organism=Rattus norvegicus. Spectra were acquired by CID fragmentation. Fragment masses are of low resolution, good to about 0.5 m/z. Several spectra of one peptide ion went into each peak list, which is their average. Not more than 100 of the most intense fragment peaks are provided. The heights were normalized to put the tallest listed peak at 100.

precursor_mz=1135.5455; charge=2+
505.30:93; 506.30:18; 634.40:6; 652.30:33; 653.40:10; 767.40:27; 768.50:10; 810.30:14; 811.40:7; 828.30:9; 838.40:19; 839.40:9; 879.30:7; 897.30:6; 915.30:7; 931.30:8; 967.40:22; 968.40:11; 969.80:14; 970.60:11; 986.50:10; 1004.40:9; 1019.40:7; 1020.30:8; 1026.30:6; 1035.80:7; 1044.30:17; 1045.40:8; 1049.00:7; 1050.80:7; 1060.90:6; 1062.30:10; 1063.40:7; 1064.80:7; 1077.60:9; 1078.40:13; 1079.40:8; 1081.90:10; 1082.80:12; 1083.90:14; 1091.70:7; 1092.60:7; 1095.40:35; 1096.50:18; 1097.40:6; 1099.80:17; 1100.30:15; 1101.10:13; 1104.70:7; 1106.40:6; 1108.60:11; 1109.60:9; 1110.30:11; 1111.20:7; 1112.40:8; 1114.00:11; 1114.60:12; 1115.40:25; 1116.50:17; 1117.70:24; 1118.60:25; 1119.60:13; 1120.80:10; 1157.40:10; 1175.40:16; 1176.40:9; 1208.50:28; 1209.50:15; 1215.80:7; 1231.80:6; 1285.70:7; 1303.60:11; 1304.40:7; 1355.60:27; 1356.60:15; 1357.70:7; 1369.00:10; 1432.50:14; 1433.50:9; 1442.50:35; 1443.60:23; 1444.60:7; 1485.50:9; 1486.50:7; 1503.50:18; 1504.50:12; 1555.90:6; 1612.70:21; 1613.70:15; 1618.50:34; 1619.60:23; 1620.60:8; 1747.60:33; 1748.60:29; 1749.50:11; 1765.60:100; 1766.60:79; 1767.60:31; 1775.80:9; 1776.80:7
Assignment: TMVYYGLSFIQEADFPFNK [confident, 99%]
PTMs: none; Explained intensity: 67%; Bond coverage: 12 of 18; Species: Rattus norvegicus; Order not shown by the fragments: T1-M2, V3-Y4, G6-L7, P16-K19
Identified fragments: y(4) = 505.30, y(4)+i = 506.30, y(5) = 652.30, y(5)+i = 653.40, y(6) = 767.40, y(6)+i = 768.50, b(7)-H2O = 810.30, b(7)-H2O+i = 811.40, b(7) = 828.30, y(7) = 838.40, y(7)+i = 839.40, y(15)-H2O²⁺ = 879.30, b(8)-H2O = 897.30, b(8) = 915.30, y(8) = 967.40, y(8)+i = 968.40, y(17)²⁺ = 1019.40, b(9)-H2O = 1044.30, b(9)-H2O+i = 1045.40, b(9) = 1062.30, b(9)+i = 1063.40, y(9)-NH3 = 1078.40, y(9)-NH3+i = 1079.40, y(9) = 1095.40, y(9)+i = 1096.50, b(10)-H2O = 1157.40, b(10) = 1175.40, b(10)+i = 1176.40, y(10) = 1208.50, y(10)+i = 1209.50, b(11)-H2O = 1285.70, b(11) = 1303.60, b(11)+i = 1304.40, y(11) = 1355.60, y(11)+i = 1356.60, b(12) = 1432.50, b(12)+i = 1433.50, y(12) = 1442.50, y(12)+i = 1443.60, b(13)-H2O = 1485.50, b(13) = 1503.50, b(13)+i = 1504.50, y(14) = 1612.70, y(14)+i = 1613.70, b(14) = 1618.50, b(14)+i = 1619.60, b(15)-H2O = 1747.60, b(15)-H2O+i = 1748.60, b(15) = 1765.60, b(15)+i = 1766.60, y(15) = 1775.80, y(15)+i = 1776.80